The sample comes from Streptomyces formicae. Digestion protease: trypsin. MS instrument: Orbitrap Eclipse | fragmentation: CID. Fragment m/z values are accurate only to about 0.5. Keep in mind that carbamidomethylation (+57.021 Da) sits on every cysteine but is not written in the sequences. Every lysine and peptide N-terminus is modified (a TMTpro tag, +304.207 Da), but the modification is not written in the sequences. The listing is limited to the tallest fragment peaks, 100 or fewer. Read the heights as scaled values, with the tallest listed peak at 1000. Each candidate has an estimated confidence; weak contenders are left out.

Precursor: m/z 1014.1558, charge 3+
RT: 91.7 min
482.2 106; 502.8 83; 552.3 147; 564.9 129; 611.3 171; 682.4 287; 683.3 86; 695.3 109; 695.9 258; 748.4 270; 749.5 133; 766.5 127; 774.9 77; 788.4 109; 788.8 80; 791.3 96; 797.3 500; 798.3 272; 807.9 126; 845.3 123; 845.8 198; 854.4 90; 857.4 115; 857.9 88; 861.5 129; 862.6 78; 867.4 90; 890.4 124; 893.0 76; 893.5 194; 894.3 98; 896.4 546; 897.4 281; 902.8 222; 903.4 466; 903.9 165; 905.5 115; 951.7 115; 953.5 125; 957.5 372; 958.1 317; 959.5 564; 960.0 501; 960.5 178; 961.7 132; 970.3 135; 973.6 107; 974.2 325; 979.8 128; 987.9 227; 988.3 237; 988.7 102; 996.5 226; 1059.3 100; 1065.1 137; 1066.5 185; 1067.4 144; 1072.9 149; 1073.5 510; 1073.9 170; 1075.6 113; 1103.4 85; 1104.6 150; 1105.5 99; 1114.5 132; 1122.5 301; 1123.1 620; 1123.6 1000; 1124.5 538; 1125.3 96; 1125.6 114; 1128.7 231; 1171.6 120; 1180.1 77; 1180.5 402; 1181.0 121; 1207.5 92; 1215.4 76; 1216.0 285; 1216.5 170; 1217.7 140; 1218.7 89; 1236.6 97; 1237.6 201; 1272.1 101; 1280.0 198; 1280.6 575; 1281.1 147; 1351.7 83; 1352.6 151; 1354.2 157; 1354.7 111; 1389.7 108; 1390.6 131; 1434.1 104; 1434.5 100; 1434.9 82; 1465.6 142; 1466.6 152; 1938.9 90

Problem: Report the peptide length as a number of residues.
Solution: Residue count: 24.

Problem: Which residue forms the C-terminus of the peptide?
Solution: R = arginine.

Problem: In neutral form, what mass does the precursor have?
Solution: It comes to 3039.446 Da, via (m/z − 1.00728) × 3.

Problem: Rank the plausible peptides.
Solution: HTLAYNVNGDWNDLGGIVDAEFCR (0.99)

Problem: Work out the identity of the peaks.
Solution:
* 482.2 = y3
* 502.8 = b6 2+
* 552.3 = b7 2+
* 611.3 = y4
* 682.4 = y5
* 683.3 = y5 isotope
* 695.3 = b10 2+
* 788.4 = b11 2+
* 797.3 = y6
* 798.3 = y6 isotope
* 845.8 = b12 2+
* 890.4 = b5
* 896.4 = y7
* 897.4 = y7 isotope
* 903.4 = b13 2+
* 959.5 = b14 2+
* 988.3 = b15 2+
* 1066.5 = y9
* 1067.4 = y9 isotope
* 1073.5 = b17 2+
* 1103.4 = b7
* 1123.1 = b18 2+
* 1123.6 = y10
* 1124.5 = y10 isotope
* 1180.5 = b19 2+
* 1216.0 = b20 2+
* 1236.6 = y11
* 1280.6 = b21 2+
* 1351.7 = y12
* 1389.7 = b10
* 1434.1 = b23 2+
* 1465.6 = y13
* 1466.6 = y13 isotope

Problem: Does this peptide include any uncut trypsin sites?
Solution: Missed sites: 0.

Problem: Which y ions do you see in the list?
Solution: y3, y4, y5, y6, y7, y9, y10, y11, y12 and y13.

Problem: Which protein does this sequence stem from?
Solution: D-alanyl-D-alanine carboxypeptidase (KY5_2683c, A0A291Q7J8), residues 358 to 381.